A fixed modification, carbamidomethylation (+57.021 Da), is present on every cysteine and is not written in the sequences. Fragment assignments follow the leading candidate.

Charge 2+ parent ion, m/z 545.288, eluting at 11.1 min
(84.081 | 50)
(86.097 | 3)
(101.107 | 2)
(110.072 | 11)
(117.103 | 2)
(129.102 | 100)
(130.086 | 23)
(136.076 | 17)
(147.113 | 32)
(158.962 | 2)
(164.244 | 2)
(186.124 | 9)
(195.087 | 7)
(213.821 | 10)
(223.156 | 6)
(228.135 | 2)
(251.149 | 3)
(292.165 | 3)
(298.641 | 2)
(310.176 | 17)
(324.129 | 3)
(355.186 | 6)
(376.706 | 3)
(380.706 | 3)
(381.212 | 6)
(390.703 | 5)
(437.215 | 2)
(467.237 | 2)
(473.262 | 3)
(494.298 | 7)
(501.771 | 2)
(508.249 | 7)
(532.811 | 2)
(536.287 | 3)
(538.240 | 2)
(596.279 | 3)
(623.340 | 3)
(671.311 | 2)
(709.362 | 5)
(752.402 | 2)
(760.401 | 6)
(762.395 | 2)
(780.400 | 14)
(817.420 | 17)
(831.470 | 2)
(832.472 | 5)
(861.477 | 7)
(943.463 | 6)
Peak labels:
ion	m/z
y1	147.113
y2	310.176
y3	381.212
y4	494.298
y5	623.340
y6	760.401
y6 2+	380.706
y7	817.420
y8 2+	473.262
y9 2+	501.771
b5	467.237
b6	596.279
b6 2+	298.641
b7	709.362
b7 2+	355.186
b8	780.400
b8 2+	390.703
b9	943.463
y1-H2O	129.102
y1-NH3	130.086
y2-H2O	292.165
b8-H2O	762.395
a8	752.402
precursor-H2O 2+	536.287
int. GK	186.124
int. GH	195.087
int. GHE	324.129
int. GHEL	437.215
imm(K-NH3)	84.081
imm(L/I)	86.097
imm(K)	101.107
imm(H)	110.072
imm(Y)	136.076
ID: SGKGHELAYK (prob. 99%)
Modifications: none | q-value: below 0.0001 | From protein: Propionyl-CoA carboxylase alpha chain, mitochondrial (DPMN_138067, A0A9D4JEA1) | Location: 347-356 | Measured neutral mass: 1088.561 Da

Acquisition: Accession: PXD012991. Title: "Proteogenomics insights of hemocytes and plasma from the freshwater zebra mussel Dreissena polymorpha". The specimen is from Dreissena polymorpha. Proteins run briefly into SDS-PAGE, excised as a single band, trypsin digested; peptides analysed by LC-MS/MS on a Q Exactive HF. Proteins were cut into peptides with trypsin.